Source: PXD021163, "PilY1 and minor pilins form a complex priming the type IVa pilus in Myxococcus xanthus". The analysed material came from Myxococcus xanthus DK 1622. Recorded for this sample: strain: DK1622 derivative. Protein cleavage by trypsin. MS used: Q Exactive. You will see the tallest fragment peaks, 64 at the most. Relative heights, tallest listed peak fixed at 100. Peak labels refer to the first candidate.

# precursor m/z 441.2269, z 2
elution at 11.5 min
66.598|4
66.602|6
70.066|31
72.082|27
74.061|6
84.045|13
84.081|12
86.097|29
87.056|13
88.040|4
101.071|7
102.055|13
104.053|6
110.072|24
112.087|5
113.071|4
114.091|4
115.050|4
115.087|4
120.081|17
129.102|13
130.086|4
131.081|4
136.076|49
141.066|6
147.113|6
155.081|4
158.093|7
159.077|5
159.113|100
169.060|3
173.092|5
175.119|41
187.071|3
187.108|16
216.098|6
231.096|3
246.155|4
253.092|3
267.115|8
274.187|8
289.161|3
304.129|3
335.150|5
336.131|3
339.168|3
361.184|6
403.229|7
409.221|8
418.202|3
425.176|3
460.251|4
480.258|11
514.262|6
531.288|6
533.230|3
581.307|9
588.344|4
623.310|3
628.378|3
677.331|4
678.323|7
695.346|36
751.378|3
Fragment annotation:
y1: 175.119
y2: 246.155
y3: 409.221
y4: 480.258
y5: 581.307
y6: 695.346
b2: 187.108
y1-NH3: 158.093
y6-H2O: 677.331
y6-NH3: 678.323
y6-H2O^2: 339.168
a2: 159.113
internal TA-H2O: 155.081
internal TA: 173.092
internal NT: 216.098
imm(V): 72.082
imm(T): 74.061
imm(N): 87.056
imm(R-NH3): 112.087
imm(Y): 136.076
Possible sequences:
1. SVNTAYAR | 99%
Modifications: none; Molecular formula: C37H60N12O13; Precursor mass error: -1.2 ppm; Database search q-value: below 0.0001; Protein: Tetratricopeptide repeat protein (MXAN_1922, Q1DB07); Position in protein: 961-968; Protein's organism: Myxococcus xanthus; Measured neutral mass: 880.439 Da; Residues whose order the peaks leave open: S1-V2